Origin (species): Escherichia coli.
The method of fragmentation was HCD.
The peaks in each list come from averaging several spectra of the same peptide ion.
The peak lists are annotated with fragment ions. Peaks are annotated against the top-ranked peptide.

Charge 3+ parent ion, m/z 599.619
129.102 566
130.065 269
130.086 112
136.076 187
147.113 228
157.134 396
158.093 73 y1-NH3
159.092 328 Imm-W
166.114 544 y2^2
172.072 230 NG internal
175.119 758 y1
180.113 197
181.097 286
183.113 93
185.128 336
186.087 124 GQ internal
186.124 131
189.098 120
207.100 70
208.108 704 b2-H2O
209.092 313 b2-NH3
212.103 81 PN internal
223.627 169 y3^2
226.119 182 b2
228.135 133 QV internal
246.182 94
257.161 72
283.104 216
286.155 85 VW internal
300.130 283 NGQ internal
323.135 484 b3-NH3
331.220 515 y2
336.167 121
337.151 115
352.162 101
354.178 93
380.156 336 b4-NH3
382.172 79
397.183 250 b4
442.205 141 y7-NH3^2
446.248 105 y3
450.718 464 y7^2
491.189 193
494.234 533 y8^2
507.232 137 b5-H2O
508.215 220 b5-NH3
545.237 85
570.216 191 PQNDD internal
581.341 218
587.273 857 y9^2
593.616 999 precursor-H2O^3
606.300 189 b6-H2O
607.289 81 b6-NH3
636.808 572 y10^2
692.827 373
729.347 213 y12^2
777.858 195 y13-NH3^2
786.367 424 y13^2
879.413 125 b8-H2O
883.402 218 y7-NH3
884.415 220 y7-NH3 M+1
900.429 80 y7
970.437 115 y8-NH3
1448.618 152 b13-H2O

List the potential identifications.
QPNGQVWSPQNDDRR
Estimated confidence: 99%

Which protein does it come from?
Penicillin-binding protein 1B (mrcB, P02919), residues 542 to 556.

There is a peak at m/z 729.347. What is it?
The annotation at m/z 729.347 is y12^2, which stands for the last 12 residues (GQVWSPQNDDRR), charge 2+.

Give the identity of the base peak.
The peak at m/z 593.616 is the ion precursor-H2O^3, which here means the whole peptide after loss of water.

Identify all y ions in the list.
y1, y2, y3, y7, y8, y9, y10, y12 and y13.